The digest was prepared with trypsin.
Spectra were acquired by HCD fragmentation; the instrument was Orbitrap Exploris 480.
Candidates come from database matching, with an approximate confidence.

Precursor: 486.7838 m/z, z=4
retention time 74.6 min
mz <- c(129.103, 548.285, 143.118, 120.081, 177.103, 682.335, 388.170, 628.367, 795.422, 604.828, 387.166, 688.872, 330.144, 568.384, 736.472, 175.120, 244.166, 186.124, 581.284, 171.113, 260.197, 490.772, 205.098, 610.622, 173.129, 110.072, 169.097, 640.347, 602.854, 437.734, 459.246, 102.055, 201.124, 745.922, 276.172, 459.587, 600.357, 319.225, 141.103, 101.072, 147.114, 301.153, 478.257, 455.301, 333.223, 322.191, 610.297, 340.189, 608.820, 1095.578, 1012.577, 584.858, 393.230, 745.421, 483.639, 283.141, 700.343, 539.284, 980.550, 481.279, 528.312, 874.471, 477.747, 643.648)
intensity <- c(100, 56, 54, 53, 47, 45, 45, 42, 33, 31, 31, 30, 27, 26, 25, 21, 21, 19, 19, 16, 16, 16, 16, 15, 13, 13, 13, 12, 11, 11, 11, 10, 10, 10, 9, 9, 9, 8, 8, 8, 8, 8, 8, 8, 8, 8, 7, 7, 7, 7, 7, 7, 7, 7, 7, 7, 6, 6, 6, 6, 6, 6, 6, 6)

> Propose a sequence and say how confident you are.
- AVGKVLPALN[Deamidated]GKLTGMAFR [very high, 99%]

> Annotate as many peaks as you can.
* 175.120 = y1 +R
* 322.191 = y2 +F
* 393.230 = y3 +A
* 581.284 = y5 +GM
* 682.335 = y6 +T
* 795.422 = y7 +L
* 980.550 = y9 +GK
* 490.772 = y9 2+
* 1095.578 = y10 +N[Deamidated]
* 548.285 = y10 2+
* 604.828 = y11 2+ +L
* 640.347 = y12 2+ +A
* 688.872 = y13 2+ +P
* 459.587 = y13 3+
* 745.421 = y14 2+ +L
* 171.113 = b2 +AV
* 455.301 = b5 +GKV
* 568.384 = b6 +L
* 333.223 = b7 2+ +P
* 736.472 = b8 +A
* 539.284 = y10-H2O 2+
* 143.118 = a2
* 141.103 = int(PA-CO)
* 169.097 = int(PA)
* 186.124 = int(GK)
* 301.153 = int(N[Deamidated]GK)
* 120.081 = immonium F
* 745.922 = y14 2+ isotope

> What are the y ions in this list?
y1, y2, y3, y5, y6, y7, y9, y10, y11, y12, y13 and y14.